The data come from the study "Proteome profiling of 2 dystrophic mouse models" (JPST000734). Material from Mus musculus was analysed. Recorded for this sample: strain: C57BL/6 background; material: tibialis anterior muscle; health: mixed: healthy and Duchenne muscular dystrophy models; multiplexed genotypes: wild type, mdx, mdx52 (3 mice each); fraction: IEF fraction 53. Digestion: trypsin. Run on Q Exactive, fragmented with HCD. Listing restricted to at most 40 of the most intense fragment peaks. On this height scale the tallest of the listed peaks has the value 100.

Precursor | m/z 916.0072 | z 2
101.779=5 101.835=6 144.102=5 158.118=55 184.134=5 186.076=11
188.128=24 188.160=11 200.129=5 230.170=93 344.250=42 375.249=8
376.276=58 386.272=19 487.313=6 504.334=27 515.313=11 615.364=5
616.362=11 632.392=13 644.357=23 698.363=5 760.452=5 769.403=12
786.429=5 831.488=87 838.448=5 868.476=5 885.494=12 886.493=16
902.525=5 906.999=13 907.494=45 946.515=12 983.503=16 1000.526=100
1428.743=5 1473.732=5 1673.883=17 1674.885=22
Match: [TMT6plex]-REEAAVDAQQQK[TMT6plex]
Conf.: 99%
Other candidates: none
PTMs: a TMT 6/10/11-plex tag on the N-terminus and a TMT 6/10/11-plex tag on K12
Molecular formula: C71[13C]8H133N21[15N]2O26
Calculated monoisotopic mass: 1830.0001 Da
Error: -0.1 ppm
Intensity explained: 69%
Source protein: Plectin (Plec, Q9QXS1)
Protein positions: 1549-1560
Taxon: Mus musculus
Precursor neutral mass: 1830.000 Da
Residues the ladder does not order: none
Annotated peaks:
| m/z | ion |
|---|---|
| 1000.526 | b(7)+ |
| 230.170 | intact tag |
| 831.488 | y(5)+ |
| 376.276 | y(1)+ |
| 907.494 | precursor-NH3++ |
| 504.334 | y(2)+ |
| 644.357 | b(3)+ |
| 386.272 | b(1)+ |
| 983.503 | b(7)-NH3+ |
| 906.999 | precursor-H2O++ |
| 632.392 | y(3)+ |
| 946.515 | y(6)+ |
| 769.403 | b(5)-NH3+ |
| 885.494 | b(6)+ |
| 616.362 | a(3)+ |
| 515.313 | b(2)+ |
| 760.452 | y(4)+ |
| 698.363 | b(4)-NH3+ |
| 786.429 | b(5)+ |
| 868.476 | b(6)-NH3+ |
| 615.364 | y(3)-NH3+ |